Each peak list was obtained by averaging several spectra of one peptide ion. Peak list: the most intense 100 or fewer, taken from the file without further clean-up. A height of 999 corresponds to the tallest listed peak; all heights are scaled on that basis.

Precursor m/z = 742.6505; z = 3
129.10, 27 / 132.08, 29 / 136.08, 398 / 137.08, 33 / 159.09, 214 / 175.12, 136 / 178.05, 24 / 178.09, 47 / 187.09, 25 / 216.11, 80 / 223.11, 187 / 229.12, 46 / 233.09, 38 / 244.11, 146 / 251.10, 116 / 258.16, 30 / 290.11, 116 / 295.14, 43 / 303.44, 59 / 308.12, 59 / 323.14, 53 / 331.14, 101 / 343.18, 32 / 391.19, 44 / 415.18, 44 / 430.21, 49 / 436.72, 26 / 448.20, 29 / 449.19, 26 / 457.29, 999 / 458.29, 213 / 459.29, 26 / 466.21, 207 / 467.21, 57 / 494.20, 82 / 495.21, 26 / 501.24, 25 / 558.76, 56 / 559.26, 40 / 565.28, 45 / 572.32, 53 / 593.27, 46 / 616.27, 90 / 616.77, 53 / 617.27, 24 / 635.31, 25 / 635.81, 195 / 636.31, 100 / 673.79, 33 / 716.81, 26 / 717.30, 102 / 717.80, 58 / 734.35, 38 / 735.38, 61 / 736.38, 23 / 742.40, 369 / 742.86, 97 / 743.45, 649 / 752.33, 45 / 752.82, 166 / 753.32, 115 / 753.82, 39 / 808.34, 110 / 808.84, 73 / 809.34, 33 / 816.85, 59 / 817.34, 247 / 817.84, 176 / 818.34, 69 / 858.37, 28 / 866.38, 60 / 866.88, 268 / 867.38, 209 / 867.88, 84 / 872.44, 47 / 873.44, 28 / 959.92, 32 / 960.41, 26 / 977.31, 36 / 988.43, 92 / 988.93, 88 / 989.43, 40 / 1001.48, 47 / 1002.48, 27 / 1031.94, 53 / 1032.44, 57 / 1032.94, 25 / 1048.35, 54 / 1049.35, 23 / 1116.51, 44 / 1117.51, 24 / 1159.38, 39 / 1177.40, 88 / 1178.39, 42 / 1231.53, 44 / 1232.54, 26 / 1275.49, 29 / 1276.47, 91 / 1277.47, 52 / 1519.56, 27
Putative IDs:
* YSGWVEASDN[+0.9840]DEHYDPGKR [almost certain, 99%]
Modified residues: deamidation on N10
Monoisotopic mass: 2224.9298 Da
Explained intensity: 71%
Cleavages seen: 16 of 18
Order taken from the database: P16-K18
Fragment annotation: 457.29 = y4+; 136.08 = Y immonium; 866.88 = y15++; 817.34 = y14++; 159.09 = W immonium; 458.29 = y4+ iso1; 867.38 = y15++ iso1; 466.21 = a4+; 223.11 = a2+; 817.84 = y14++ iso1; 752.82 = y13++; 244.11 = int GW; 175.12 = y1+; 290.11 = b3-H2O+; 251.10 = b2+; 753.32 = y13++ iso1; 808.34 = y14-H2O++; 717.30 = y12++; 331.14 = int SGW; 988.43 = y17++; 616.27 = y10++; 988.93 = y17++ iso1; 867.88 = y15++ iso2; 494.20 = b4+; 216.11 = int GW-CO; 808.84 = y14-H2O++ iso1; 818.34 = y14++ iso2; 735.38 = y6+; 308.12 = b3+; 717.80 = y12++ iso1; 467.21 = a4+ iso1; 1032.44 = y18++ iso1; 558.76 = y9++; 1031.94 = y18++; 572.32 = y5+; 616.77 = y10++ iso1; 430.21 = int SGWV; 1001.48 = y8+; 872.44 = y7+; 593.27 = b5+; 229.12 = int VE; 565.28 = a5+; 1231.53 = y10+; 1116.51 = y9+; 989.43 = y17++ iso2; 559.26 = y9++ iso1; 753.82 = y13++ iso2; 233.09 = b2-H2O+; 137.08 = Y immonium iso1; 809.34 = y14-H2O++ iso2; 673.79 = y11++; 343.18 = int GWV; 959.92 = y16++; 873.44 = y7+ iso1; 1002.48 = y8+ iso1; 495.21 = b4+ iso1; 459.29 = y4+ iso2; 1232.54 = y10+ iso1; 960.41 = y16++ iso1; 436.72 = y7++; 1032.94 = y18++ iso2; 501.24 = y8++; 1117.51 = y9+ iso1; 617.27 = y10++ iso2; 736.38 = y6+ iso1

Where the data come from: Source species: Escherichia coli. Fragmentation was done with HCD.